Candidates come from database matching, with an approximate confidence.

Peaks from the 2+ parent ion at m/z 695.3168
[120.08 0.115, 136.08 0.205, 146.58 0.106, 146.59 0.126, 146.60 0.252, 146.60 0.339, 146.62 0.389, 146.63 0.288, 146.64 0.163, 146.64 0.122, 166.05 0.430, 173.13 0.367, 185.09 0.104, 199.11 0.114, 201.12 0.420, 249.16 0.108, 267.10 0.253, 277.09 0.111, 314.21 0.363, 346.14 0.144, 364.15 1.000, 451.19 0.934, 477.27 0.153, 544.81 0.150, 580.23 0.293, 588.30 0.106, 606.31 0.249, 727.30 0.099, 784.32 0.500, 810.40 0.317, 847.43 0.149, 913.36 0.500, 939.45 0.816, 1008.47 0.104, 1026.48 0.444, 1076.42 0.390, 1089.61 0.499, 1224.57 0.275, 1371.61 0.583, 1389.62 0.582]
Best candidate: SLLYEGFESPTM(ox)
Probability correct: 0.99
Modified residues: oxidation on M12 | Monoisotopic mass: 1388.6170 Da | Mass error: +1.5 ppm | Backbone bonds with an ion: 10 of 11 | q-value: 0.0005 | Taxon: Homo sapiens | Observed mass: 1388.619 Da | Order not fixed by the main ion series: S1-L2
Peak labels: imm F at 120.08 | imm Y at 136.08 | y(1) at 166.05 | a(2) at 173.13 | internal SP at 185.09 | internal PT at 199.11 | b(2) at 201.12 | y(2) at 267.10 | b(3) at 314.21 | y(3)-H2O at 346.14 | y(3) at 364.15 | y(4) at 451.19 | b(4) at 477.27 | y(5) at 580.23 | b(5)-H2O at 588.30 | b(5) at 606.31 | y(6) at 727.30 | y(7) at 784.32 | b(7) at 810.40 | y(8) at 913.36 | b(8) at 939.45 | b(9)-H2O at 1008.47 | b(9) at 1026.48 | y(9) at 1076.42 | b(11) at 1224.57 | p at 1389.62

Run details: The material is from Homo sapiens. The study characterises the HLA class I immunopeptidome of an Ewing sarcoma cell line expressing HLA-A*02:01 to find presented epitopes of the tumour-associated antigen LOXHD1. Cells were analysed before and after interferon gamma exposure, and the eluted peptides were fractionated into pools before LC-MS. The peptides under study were measured in the absence of a protease digestion step. Tandem mass spectra were obtained on Orbitrap Fusion.